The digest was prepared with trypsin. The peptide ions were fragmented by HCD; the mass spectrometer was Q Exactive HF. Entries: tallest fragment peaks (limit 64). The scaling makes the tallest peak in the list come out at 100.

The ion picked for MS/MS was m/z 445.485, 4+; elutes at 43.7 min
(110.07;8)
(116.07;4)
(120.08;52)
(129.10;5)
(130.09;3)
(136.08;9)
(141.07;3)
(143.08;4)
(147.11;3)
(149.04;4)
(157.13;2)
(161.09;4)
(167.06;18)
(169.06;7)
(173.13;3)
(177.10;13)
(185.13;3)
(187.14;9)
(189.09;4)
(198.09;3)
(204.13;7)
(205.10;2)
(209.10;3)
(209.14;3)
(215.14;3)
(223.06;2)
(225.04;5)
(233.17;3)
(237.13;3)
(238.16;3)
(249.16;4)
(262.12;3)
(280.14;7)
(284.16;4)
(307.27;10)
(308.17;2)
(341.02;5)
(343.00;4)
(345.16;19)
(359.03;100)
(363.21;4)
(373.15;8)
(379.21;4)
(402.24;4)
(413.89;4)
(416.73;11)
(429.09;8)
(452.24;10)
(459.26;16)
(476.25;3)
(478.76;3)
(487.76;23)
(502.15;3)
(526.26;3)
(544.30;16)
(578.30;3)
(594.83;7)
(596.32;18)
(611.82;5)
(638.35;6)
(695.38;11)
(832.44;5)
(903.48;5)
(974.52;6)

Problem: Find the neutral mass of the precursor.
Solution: 1777.911 Da [(m/z − 1.00728) × 4].

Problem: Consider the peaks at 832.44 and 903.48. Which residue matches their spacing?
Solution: The gap equals 71.04 and corresponds to alanine (A), which has a residue mass of 71.04.

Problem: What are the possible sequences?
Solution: EGGFLSTLAAHVHGPTGK
Estimated confidence: 99%

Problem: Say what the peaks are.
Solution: 110.07 imm H, 120.08 imm F, 129.10 y1-H2O, 130.09 y1-NH3, 143.08 internal AA, 147.11 y1, 157.13 internal LA-CO, 161.09 internal ST-CO, 169.06 b2-H2O, 177.10 internal GF-CO, 185.13 internal LA, 187.14 internal TL-CO, 189.09 internal ST, 204.13 y2, 205.10 internal GF, 209.10 internal AH, 209.14 internal HV-CO, 215.14 internal TL, 237.13 internal HV, 262.12 internal GGF, 280.14 internal AAH, 308.17 internal AHV, 363.21 y11+++, 373.15 b4-H2O, 379.21 internal AAHV, 402.24 y4, 416.73 y8++, 452.24 y9++, 459.26 y5, 478.76 y10-H2O++, 487.76 y10++, 544.30 y11++, 578.30 y6-H2O, 594.83 y12++, 596.32 y6, 638.35 y13++, 695.38 y7, 832.44 y8, 903.48 y9, 974.52 y10

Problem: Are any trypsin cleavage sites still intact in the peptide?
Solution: No missed sites.